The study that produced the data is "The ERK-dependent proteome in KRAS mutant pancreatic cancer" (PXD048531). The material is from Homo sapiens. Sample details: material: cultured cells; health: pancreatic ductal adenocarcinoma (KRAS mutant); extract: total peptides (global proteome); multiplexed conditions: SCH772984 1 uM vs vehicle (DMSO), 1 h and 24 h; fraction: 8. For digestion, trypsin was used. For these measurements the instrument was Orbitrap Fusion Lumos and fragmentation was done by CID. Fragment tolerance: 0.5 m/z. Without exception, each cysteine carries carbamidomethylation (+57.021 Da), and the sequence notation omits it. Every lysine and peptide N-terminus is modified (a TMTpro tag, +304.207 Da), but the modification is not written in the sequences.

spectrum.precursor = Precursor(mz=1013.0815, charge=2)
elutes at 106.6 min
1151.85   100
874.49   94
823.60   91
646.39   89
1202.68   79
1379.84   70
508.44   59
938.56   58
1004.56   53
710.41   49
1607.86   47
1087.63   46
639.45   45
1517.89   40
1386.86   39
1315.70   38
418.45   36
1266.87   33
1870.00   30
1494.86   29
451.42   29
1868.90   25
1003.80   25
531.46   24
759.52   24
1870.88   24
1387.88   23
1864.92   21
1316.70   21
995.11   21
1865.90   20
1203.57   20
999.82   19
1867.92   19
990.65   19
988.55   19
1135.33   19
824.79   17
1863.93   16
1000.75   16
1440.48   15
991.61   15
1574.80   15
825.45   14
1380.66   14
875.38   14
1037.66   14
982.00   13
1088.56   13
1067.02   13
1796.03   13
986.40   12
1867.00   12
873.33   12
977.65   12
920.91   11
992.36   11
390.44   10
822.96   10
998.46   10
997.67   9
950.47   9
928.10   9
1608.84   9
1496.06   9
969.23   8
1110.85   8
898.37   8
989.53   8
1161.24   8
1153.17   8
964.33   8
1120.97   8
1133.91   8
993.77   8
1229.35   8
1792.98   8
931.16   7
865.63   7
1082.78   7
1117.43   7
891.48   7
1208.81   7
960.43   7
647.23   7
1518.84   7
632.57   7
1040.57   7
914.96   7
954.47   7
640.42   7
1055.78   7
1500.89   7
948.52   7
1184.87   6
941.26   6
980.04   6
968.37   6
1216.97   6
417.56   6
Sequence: ILDIDNVDLAMGK
Certainty: 0.99
Elemental formula: C77[13C]14H155N17[15N]4O27S
Calculated monoisotopic mass: 2024.1473 Da
Precursor mass error: +0.6 ppm
Intensity explained: 67%
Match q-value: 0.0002
Species: Homo sapiens
Neutral mass: 2024.148 Da
Order taken from the database: none
Ion assignments: 390.44 (a1), 418.45 (b1), 451.42 (y1), 508.44 (y2), 531.46 (b2), 639.45 (y3), 640.42 (y3 13C), 646.39 (b3), 647.23 (b3 13C), 710.41 (y4), 759.52 (b4), 823.60 (y5), 824.79 (y5 13C), 874.49 (b5), 875.38 (b5 13C), 938.56 (y6), 988.55 (b6), 989.53 (b6 13C), 1004.56 (precursor-H2O 2+), 1037.66 (y7), 1087.63 (b7), 1088.56 (b7 13C), 1151.85 (y8), 1202.68 (b8), 1203.57 (b8 13C), 1266.87 (y9), 1315.70 (b9), 1316.70 (b9 13C), 1379.84 (y10), 1380.66 (y10 13C), 1386.86 (b10), 1387.88 (b10 13C), 1494.86 (y11), 1500.89 (b11-NH3), 1517.89 (b11), 1518.84 (b11 13C), 1574.80 (b12), 1607.86 (y12), 1608.84 (y12 13C)